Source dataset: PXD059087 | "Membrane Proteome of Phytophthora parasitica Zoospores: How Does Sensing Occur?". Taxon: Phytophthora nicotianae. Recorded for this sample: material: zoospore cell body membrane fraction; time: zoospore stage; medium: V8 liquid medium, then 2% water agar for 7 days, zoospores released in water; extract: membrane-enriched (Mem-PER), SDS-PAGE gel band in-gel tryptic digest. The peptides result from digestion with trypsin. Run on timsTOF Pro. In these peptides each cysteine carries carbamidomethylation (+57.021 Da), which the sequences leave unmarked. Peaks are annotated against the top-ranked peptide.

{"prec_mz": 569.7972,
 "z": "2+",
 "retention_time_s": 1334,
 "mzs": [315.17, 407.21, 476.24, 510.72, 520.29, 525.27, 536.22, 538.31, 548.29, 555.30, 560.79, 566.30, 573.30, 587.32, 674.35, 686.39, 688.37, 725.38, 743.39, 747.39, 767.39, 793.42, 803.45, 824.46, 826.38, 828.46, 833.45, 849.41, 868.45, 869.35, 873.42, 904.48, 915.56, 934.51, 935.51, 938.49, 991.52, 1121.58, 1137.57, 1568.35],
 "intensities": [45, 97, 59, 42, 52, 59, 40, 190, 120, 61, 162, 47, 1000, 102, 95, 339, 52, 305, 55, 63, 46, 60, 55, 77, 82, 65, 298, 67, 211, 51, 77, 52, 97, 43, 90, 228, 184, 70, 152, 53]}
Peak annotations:
- 476.24: y5
- 573.30: y6
- 686.39: y7
- 833.45: y8
- 934.51: y9
- 991.52: y10
- 566.30: b5
- 555.30: y6-H2O
- 548.29: b5-H2O
- 538.31: a5
- 560.79: prec-H2O²⁺
First choice: FGTFIPQGSGK (confidence 0.99)
Molecular formula: C53H79N13O15; Monoisotopic mass: 1137.5819 Da; Backbone bonds with an ion: 6 of 10; Precursor neutral mass: 1137.580 Da; Order taken from the database: Q7-K11